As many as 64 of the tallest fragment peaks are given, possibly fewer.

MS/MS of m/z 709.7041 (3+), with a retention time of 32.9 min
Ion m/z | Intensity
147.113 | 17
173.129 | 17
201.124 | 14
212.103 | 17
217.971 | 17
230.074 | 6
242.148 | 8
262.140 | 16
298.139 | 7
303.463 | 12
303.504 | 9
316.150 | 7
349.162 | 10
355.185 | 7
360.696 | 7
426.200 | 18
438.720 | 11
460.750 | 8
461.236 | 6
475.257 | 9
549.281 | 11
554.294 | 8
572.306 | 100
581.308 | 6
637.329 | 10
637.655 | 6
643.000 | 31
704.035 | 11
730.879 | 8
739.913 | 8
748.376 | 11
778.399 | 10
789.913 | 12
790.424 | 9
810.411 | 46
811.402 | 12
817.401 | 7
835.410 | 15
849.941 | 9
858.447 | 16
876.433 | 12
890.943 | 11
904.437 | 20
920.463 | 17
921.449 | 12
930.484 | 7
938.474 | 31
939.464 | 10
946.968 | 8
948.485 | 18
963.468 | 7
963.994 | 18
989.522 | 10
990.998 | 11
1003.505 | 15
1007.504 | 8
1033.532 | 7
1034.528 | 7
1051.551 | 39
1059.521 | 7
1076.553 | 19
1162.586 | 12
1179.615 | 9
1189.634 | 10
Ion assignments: 147.113 [y1], 173.129 [a2], 201.124 [b2], 212.103 [internal PN], 242.148 [internal LQ], 262.140 [y2], 349.162 [internal PNH], 355.185 [y6^2+], 426.200 [internal PNVD], 475.257 [y4], 549.281 [b5], 554.294 [y5-H2O], 572.306 [y5], 581.308 [y10-H2O^2+], 643.000 [y17^3+], 704.035 [precursor-NH3^3+], 730.879 [y13-NH3^2+], 778.399 [b7], 789.913 [y14^2+], 810.411 [y7], 817.401 [b8-H2O], 835.410 [b8], 849.941 [y15-NH3^2+], 858.447 [y15^2+], 920.463 [y8-H2O], 921.449 [y8-NH3], 930.484 [b9-H2O], 938.474 [y8], 948.485 [b9], 963.994 [y17^2+], 990.998 [b18^2+], 1007.504 [y18^2+], 1033.532 [y9-H2O], 1034.528 [y9-NH3], 1051.551 [y9], 1059.521 [b10-NH3], 1076.553 [b10], 1162.586 [y10-NH3], 1179.615 [y10], 1189.634 [b11]
Sequences that fit: {"LSPNHTQGLQLQTHPNVDK": "confident, 99%"}
Monoisotopic mass: 2126.0869 Da; Precursor mass error: +1.7 ppm; Share of listed intensity explained: 73%; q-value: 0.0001

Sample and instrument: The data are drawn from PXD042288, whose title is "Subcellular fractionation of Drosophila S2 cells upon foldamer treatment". Sample: Drosophila melanogaster. Sample details: material: cultured cells; medium: Schneider's Drosophila medium; time: 48 h. The digestion used trypsin. MS/MS on Q Exactive HF, fragmentation by HCD.